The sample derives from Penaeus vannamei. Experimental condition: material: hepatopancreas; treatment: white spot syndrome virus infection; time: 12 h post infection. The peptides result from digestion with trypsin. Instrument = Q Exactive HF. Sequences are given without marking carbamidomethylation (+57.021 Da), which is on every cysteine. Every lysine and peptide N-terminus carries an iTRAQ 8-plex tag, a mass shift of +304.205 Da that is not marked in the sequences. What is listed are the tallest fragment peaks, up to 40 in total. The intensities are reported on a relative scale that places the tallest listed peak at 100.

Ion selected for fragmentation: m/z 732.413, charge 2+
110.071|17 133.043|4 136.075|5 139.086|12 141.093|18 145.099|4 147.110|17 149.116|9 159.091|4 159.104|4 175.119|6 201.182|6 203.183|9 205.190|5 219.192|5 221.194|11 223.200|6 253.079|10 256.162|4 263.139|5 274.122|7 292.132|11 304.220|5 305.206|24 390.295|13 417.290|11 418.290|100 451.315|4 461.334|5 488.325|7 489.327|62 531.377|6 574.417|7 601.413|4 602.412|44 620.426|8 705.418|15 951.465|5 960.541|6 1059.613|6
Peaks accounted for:
- 133.043: immonium C(cam)
- 274.122: y2-H2O
- 292.132: y2
- 960.541: b6
- 1059.613: b7
Proposed peptide: QNLNSVVICL
Assignment confidence: possible
Precursor neutral mass: 1462.811 Da